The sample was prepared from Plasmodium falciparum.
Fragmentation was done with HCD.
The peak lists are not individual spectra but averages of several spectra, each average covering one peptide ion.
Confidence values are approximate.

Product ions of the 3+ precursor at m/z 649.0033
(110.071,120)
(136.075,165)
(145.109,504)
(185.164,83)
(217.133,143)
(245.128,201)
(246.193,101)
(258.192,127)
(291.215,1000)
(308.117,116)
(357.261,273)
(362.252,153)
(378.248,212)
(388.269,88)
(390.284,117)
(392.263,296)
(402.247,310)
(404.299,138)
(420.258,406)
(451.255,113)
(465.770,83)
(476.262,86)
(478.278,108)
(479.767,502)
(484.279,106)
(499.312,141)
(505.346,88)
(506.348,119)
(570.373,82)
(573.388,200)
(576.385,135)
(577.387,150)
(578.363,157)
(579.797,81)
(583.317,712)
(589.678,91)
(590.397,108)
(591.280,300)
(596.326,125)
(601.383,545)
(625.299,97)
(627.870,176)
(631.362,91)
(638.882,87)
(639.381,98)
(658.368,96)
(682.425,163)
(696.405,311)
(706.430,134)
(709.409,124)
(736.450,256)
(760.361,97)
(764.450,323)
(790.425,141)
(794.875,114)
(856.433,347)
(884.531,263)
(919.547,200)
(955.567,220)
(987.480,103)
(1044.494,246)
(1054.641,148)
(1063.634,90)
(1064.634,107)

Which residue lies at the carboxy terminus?
Lysine (K)

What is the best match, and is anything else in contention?
  (itraq4)-IVPFYHGMC(cam)LYEK(itraq4): 99%

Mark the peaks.
110.071: Imm-H | 136.075: Imm-Y | 145.109: cleaved tag | 217.133: int. PF-CO | 245.128: int. PF | 258.192: b1 | 291.215: y1 | 357.261: b2 | 402.247: y2-H2O | 420.258: y2 | 451.255: b6 2+ | 479.767: b7 2+ | 573.388: a4 | 583.317: y3 | 591.280: y8 2+ | 601.383: b4 | 625.299: b9 2+ | 696.405: y4 | 736.450: a5 | 764.450: b5 | 794.875: y11 2+ | 856.433: y5 | 987.480: y6 | 1044.494: y7

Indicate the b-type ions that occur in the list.
b1, b2, b4, b5, b6, b7 and b9.

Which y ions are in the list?
y1, y2, y3, y4, y5, y6, y7, y8 and y11.